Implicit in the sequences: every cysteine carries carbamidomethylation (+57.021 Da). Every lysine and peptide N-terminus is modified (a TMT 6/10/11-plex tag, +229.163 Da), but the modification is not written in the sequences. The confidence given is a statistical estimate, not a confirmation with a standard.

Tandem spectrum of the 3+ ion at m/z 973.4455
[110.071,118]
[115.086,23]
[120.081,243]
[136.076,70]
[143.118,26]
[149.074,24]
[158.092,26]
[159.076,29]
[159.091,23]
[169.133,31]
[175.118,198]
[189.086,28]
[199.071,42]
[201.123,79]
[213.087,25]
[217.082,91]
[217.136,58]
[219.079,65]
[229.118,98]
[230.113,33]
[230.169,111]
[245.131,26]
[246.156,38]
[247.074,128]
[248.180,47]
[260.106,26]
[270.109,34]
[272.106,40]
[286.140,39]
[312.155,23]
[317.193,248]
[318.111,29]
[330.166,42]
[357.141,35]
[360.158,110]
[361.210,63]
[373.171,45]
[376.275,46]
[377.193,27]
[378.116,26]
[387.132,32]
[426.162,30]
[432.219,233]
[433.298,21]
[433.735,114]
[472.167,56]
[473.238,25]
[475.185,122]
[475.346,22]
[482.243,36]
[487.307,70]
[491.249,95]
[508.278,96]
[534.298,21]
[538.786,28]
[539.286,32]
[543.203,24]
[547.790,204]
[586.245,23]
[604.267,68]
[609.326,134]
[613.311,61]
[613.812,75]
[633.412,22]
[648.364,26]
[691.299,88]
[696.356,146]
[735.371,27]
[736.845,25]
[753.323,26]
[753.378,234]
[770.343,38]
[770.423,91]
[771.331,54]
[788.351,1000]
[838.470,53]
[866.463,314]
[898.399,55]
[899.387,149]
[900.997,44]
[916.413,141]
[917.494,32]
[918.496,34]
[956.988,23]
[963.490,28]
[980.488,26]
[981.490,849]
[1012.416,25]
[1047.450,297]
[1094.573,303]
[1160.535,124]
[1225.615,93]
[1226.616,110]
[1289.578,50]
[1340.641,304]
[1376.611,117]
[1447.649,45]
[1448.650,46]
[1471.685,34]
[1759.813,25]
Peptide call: MFTSGIDLMDMASELMQPSGDDAAR
Confidence: near certain
Modified residues: only the fixed ones
Molecular formula: C118[13C]4H197N30[15N]O43S4
Matched intensity: 80%
Cleavages seen: 23 of 24
Taxon: Mus musculus
Order taken from the database: G20-D21
Fragment assignments:
120.081  imm F
158.092  y1-NH3
159.076  internal AS
175.118  y1
189.086  internal TS
199.071  internal SE-H2O
201.123  internal ID-CO
217.082  internal SE
217.136  internal LM-CO
219.079  internal MD-CO
229.118  internal ID
230.169  tag ion
245.131  internal LM
246.156  y2
247.074  internal MD
260.106  internal MQ
286.140  internal GID
312.155  internal SEL-H2O
317.193  y3
318.111  internal DMA
330.166  internal SEL
357.141  internal PSGD
360.158  internal DLM
361.210  b1
373.171  internal SGID
378.116  internal MDM
432.219  y4
472.167  internal PSGDD
473.238  internal IDLM
475.185  internal DLMD
508.278  b2
543.203  internal PSGDDA
604.267  y6
609.326  b3
691.299  y7
696.356  b4
735.371  b5-H2O
753.378  b5
770.343  y8-H2O
771.331  y8-NH3
788.351  y8
838.470  a6
866.463  b6
898.399  y9-H2O
899.387  y9-NH3
916.413  y9
981.490  b7
1047.450  y10
1094.573  b8
1160.535  y11
1225.615  b9
1226.616  b9 isotope
1289.578  y12
1340.641  b10
1376.611  y13
1447.649  y14
1448.650  y14 isotope
1471.685  b11

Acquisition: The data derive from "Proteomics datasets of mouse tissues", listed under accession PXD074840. Sample species: Mus musculus. Digested with trypsin. MS instrument: Orbitrap Exploris 240 | fragmentation: HCD.